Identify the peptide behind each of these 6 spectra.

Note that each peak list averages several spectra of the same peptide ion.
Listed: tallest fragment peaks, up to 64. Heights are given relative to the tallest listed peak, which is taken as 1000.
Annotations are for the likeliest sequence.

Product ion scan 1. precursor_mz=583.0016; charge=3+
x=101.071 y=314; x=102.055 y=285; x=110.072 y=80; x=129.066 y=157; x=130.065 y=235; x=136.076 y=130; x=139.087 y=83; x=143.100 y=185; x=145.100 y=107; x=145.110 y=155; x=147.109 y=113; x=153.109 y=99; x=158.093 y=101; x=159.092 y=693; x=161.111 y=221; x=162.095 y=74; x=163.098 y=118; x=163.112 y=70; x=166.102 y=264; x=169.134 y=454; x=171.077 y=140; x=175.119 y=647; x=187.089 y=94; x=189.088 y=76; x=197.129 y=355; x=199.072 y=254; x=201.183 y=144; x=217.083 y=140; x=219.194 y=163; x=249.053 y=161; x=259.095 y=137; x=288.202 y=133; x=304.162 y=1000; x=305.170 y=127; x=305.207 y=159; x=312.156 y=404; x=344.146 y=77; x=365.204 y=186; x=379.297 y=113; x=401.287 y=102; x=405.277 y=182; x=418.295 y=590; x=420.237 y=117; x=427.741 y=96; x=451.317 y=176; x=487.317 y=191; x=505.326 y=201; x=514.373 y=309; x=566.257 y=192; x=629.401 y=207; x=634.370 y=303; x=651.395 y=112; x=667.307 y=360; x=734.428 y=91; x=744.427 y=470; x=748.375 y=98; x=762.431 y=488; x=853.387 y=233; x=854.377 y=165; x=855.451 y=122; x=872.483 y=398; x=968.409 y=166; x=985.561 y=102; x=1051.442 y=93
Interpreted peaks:
y1+: 175.119
b1+: 418.295
b4+: 762.431
y6+: 744.427
y7+: 872.483
Q immonium: 101.071
y4+: 514.373
b3+: 634.370
E immonium: 102.055
y5+: 629.401
b2+: 505.326
b2-H2O+: 487.317
tag ion: 305.207
y2+: 288.202
y7-NH3+: 855.451
y3+: 401.287
y8+: 985.561
y1-NH3+: 158.093
y7-H2O++: 427.741
a4+: 734.428
internal N(deam)DL: 344.146
Best hit: (itraq8)-LSEQIQN(deam)DLLLR (99%)

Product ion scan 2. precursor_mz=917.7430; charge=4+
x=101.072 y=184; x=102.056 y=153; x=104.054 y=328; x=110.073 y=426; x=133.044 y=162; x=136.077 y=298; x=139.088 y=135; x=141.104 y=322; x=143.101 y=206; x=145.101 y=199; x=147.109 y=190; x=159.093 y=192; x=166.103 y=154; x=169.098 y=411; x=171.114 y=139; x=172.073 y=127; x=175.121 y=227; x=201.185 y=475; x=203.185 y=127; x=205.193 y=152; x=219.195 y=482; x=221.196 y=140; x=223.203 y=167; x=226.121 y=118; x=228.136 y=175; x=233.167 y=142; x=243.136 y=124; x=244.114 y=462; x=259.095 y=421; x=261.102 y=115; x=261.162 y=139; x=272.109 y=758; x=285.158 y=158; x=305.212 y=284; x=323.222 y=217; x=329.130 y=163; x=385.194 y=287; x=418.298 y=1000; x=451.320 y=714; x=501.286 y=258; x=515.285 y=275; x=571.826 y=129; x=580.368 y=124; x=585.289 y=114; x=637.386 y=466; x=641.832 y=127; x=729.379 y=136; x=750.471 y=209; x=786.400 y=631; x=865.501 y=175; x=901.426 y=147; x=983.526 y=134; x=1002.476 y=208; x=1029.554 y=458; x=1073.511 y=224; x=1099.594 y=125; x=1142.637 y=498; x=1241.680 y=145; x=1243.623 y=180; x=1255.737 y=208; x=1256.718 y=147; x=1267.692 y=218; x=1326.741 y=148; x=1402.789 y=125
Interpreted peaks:
b1+: 418.298
y1+: 451.320
b8+: 1142.637
y3+: 637.386
b7+: 1029.554
tag ion: 305.212
y9+: 1267.692
y4+: 750.471
b9+: 1255.737
y5+: 865.501
internal C(cam)PA: 329.130
C(cam) immonium: 133.044
internal NGI: 285.158
E immonium: 102.056
y7+: 1099.594
b10+: 1402.789
y2+: 580.368
Best hit: (itraq8)-LPLDDNGILFIENVGNLVC(cam)PASFDLGEK(itraq8) (90%)

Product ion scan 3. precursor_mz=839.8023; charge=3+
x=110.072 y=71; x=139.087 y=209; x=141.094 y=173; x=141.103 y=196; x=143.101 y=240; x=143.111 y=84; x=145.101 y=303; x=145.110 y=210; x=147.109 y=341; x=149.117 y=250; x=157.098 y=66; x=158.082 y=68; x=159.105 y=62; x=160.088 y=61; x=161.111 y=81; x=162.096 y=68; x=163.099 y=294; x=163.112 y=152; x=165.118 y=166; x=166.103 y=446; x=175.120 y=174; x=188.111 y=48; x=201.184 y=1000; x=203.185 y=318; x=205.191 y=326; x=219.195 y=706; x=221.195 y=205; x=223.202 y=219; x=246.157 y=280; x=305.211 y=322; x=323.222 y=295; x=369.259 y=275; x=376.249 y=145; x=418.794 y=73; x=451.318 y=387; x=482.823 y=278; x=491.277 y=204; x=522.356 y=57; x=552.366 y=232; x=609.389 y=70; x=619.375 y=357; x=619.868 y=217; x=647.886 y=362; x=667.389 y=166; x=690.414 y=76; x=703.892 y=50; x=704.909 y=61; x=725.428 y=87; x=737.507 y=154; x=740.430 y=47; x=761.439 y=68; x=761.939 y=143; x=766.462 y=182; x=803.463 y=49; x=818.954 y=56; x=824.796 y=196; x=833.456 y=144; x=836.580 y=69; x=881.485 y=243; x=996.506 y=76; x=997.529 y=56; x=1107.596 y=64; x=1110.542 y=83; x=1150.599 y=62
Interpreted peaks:
y1+: 451.318
b7++: 647.886
b6++: 619.375
tag ion: 305.211
b3++: 482.823
b1++: 369.259
y5+: 881.485
y2+: 552.366
b6++ isotope: 619.868
y4+: 766.462
y3+: 667.389
b1+: 737.507
y7+: 1110.542
y6+: 996.506
b2++: 418.794
b2+: 836.580
b9++: 761.439
b10++: 818.954
Best hit: (itraq8)-K(itraq8)VQTGDGINN(deam)DVDTK(itraq8) (95%)

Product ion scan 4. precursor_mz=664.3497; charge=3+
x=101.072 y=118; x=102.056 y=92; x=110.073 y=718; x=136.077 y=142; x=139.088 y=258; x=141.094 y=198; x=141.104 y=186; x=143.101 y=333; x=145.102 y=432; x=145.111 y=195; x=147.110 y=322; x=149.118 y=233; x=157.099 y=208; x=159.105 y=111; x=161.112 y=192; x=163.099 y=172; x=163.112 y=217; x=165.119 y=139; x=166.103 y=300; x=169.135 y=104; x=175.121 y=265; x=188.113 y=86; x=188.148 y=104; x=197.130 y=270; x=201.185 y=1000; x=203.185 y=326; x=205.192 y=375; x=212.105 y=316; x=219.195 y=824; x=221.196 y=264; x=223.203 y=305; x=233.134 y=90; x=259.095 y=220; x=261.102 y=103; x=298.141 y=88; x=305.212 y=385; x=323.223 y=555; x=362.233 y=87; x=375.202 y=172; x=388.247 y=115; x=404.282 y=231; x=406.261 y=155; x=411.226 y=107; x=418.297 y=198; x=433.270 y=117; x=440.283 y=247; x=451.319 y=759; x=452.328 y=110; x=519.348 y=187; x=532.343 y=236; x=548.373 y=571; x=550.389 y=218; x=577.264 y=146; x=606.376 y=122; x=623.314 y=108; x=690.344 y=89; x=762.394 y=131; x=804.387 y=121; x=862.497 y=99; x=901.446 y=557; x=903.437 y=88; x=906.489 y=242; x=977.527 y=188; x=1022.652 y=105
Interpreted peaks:
y8+: 901.446
tag ion: 305.212
y1+: 175.121
b6+: 906.489
b7+: 977.527
b2+: 519.348
y3+: 375.202
b1+: 406.261
y5+: 577.264
b3+: 606.376
y7+: 804.387
Q immonium: 101.072
E immonium: 102.056
y6+: 690.344
Best hit: (itraq8)-TISGQDALPNISDAER (90%)

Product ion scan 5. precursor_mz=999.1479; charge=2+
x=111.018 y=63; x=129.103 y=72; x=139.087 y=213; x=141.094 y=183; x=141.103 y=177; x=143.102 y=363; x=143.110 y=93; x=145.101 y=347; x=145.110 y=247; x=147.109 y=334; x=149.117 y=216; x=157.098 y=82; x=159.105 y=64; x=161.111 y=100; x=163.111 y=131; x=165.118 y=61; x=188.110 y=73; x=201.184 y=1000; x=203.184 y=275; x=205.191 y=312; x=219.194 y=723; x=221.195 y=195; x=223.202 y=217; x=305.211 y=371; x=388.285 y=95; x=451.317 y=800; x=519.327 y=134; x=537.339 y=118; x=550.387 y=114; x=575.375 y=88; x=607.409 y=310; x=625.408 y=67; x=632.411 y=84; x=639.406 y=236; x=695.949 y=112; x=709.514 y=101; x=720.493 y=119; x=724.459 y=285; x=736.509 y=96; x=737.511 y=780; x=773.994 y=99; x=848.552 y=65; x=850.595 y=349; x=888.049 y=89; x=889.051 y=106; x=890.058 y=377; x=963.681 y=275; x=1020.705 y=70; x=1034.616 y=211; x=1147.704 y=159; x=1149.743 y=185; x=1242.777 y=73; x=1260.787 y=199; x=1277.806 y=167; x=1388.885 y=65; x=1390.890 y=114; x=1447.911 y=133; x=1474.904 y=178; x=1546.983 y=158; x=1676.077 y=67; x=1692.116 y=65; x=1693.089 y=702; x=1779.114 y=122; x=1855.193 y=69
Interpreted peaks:
y1+: 451.317
b1+: 737.511
tag ion: 305.211
b2+: 850.595
y3+: 607.409
b8++: 724.459
b3+: 963.681
b6++: 639.406
y7+: 1034.616
y9+: 1260.787
b5+: 1149.743
b6+: 1277.806
y8+: 1147.704
b9+: 1546.983
b8+: 1447.911
y4+: 720.493
b7+: 1390.890
y2+: 550.387
b7++: 695.949
a1+: 709.514
b9++: 773.994
b5++: 575.375
y9-H2O+: 1242.777
b4+: 1020.705
y5+: 848.552
Best hit: (itraq8)-K(itraq8)IIGEQLGVK(itraq8) (99%)

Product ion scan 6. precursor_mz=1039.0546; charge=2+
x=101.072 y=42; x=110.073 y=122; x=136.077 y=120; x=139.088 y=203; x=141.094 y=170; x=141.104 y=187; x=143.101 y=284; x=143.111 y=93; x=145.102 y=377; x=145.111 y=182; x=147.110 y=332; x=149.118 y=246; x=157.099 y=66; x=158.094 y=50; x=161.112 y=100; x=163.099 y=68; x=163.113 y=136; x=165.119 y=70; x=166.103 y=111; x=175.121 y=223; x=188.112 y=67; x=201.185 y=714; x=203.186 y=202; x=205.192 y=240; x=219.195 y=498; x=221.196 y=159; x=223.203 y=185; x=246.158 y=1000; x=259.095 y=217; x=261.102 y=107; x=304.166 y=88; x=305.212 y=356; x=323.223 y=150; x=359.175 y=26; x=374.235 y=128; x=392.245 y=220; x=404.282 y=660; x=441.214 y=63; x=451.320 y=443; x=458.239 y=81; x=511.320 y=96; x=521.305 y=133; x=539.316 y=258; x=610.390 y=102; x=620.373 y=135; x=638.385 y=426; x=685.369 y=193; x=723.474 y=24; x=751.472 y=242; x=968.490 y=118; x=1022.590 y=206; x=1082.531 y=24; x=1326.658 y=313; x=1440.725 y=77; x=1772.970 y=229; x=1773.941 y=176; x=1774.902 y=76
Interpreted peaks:
y2+: 246.158
b3+: 638.385
tag ion: 305.212
y12+: 1326.658
b2+: 539.316
b4+: 751.472
y1+: 175.121
b1+: 392.245
y6+: 685.369
b3-H2O+: 620.373
b2-H2O+: 521.305
y9+: 968.490
a3+: 610.390
a2+: 511.320
y4+: 458.239
y4-NH3+: 441.214
y1-NH3+: 158.094
Q immonium: 101.072
internal PFN: 359.175
y10+: 1082.531
a4+: 723.474
Best hit: (itraq8)-SFVLPFNPADVQPN(deam)AR (99%)

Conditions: The biological material was derived from Escherichia coli. The fragmentation method was HCD.